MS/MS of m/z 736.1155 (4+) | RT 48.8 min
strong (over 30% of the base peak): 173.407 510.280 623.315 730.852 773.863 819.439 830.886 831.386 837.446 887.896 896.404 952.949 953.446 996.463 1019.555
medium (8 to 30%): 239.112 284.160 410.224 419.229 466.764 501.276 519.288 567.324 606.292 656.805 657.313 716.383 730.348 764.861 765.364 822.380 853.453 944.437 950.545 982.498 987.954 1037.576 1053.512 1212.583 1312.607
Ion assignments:
y6: 716.383
y7 +H: 853.453
y8 +E: 982.498
y10++ +ND: 606.292
y11 +T: 1312.607
y11++: 656.805
y12++ +F: 730.348
y13++ +S: 773.863
y14++ +N: 830.886
y15++ +M: 896.404
y16++ +L: 952.949
y17++ +S: 996.463
b2 +TH: 239.112
b6: 623.315
b8 +LT: 837.446
b8++: 419.229
b9 +I: 950.545
b10 +S: 1037.576
b10++: 519.288
y13-H2O++: 764.861
y14-NH3++: 822.380
y15-NH3++: 887.896
y16-NH3++: 944.437
y17-NH3++: 987.954
b8-H2O: 819.439
b8-H2O++: 410.224
b9-H2O++: 466.764
b10-H2O: 1019.555
b10-H2O++: 510.280
y12++ M+1: 730.852
y13-H2O++ M+1: 765.364
y14++ M+1: 831.386
y16++ M+1: 953.446
Possible identities:
- THAIEALTISLMNSFTNDEHELEVAR, very strong, 99%
Molecular formula: C126H201N35O44S; Calculated monoisotopic mass: 2940.4287 Da; Precursor error: +1.4 ppm; Bond coverage: 14 of 25; Organism: Ferrimicrobium acidiphilum; Order not fixed by the main ion series: T1-H2, A3-A6, L7-T8, N17-D18, E21-R26

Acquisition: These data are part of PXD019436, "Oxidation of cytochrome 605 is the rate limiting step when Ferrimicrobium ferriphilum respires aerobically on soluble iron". The sample was sourced from Ferrimicrobium acidiphilum DSM 19497. Recorded for this sample: strain: DSM 19497; material: cells. For digestion, trypsin was used. Spectra were acquired by HCD fragmentation; the instrument was Orbitrap Fusion.